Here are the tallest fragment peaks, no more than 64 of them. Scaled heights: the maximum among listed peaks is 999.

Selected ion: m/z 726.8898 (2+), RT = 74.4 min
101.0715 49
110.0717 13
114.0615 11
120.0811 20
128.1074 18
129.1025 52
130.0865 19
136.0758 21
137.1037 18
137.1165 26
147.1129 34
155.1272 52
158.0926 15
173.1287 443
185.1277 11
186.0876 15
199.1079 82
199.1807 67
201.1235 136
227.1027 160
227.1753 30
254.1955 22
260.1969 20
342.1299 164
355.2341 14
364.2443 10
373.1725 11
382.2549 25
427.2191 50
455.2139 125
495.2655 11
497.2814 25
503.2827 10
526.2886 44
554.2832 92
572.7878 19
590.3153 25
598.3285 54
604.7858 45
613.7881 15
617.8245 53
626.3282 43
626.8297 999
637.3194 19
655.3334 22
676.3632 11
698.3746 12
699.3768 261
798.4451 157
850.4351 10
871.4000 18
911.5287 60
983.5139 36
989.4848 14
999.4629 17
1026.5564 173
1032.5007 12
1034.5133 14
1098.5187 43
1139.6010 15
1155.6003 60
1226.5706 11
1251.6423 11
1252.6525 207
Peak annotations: 155.1272 y1, 254.1955 y2, 382.2549 y3, 497.2814 y4, 598.3285 y5, 699.3768 y6, 798.4451 y7, 911.5287 y8, 1026.5564 y9, 1155.6003 y10, 1252.6525 y11, 626.8297 y11²⁺, 676.3632 y12²⁺, 201.1235 b2, 427.2191 b4, 655.3334 b6, 137.1165 y1-H2O, 364.2443 y3-H2O, 617.8245 y11-H2O²⁺, 637.3194 b6-H2O, 173.1287 a2, 199.1079 int PE-CO, 227.1027 int PE, 342.1299 int PED, 455.2139 int PEDL, 554.2832 int PEDLV, 101.0715 imm. Q
Peptide matches:
1) TVPEDLVTTDQVK[Label:13C(6)15N(2)], probability 99%
Chemical formula: C56[13C]6H105N13[15N]2O24; Calculated monoisotopic mass: 1451.7599 Da; Error: +3.5 ppm; Intensity explained: 81%; Organism: Drosophila melanogaster; Precursor neutral mass: 1451.765 Da; Residues whose order the peaks leave open: none

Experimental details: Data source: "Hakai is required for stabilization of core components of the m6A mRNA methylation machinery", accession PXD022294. This one is from Drosophila melanogaster. Sample conditions: strain: S2R+; material: cells; silac mix: Hakai knockdown (heavy) vs lacZ control knockdown (light), forward. Peptides were generated by digestion with trypsin. The mass spectrometer used was Q Exactive Plus, with HCD as the fragmentation method.